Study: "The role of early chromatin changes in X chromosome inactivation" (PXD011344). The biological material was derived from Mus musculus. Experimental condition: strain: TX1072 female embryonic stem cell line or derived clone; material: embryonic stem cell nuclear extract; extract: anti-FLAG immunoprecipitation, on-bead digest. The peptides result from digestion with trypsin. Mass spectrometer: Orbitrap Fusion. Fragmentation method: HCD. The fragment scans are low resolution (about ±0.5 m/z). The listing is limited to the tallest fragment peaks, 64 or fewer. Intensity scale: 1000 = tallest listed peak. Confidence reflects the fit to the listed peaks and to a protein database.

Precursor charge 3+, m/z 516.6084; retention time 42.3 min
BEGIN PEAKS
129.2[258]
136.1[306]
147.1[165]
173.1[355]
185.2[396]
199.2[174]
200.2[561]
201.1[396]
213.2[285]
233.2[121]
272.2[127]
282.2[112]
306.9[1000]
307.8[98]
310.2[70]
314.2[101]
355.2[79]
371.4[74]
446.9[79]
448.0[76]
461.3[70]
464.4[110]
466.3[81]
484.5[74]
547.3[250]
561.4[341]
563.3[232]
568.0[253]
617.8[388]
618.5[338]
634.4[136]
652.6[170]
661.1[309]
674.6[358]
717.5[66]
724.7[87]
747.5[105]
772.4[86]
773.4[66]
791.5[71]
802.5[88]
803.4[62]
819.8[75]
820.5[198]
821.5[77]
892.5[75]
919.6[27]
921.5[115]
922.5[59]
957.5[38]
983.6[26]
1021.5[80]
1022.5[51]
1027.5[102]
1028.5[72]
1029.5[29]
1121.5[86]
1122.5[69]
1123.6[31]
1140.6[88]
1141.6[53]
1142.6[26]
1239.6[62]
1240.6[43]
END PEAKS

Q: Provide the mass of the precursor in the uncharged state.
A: Result 1546.803 Da; calc: (m/z − 1.00728) × 3.

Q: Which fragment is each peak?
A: 617.8 y10++, 674.6 y11++, 173.1 a2, 561.4 y4 or y9++, 129.2 y1-H2O, 820.5 y6, 147.1 y1, 921.5 y7, 314.2 b3 or b6++, 1121.5 y9, 821.5 y6 isotope, 461.3 y7++, 1122.5 y9 isotope, 922.5 y7 isotope

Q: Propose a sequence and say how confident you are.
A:
#1 AELLSLTQMEREK	very strong

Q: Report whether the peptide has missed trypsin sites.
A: Cleavage was missed after R11, for a total of 1.

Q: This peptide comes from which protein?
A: Zinc finger protein RFP (Trim27, Q62158), residues 169 to 181.

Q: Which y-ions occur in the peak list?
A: y1, y6, y7, y9, y10 and y11.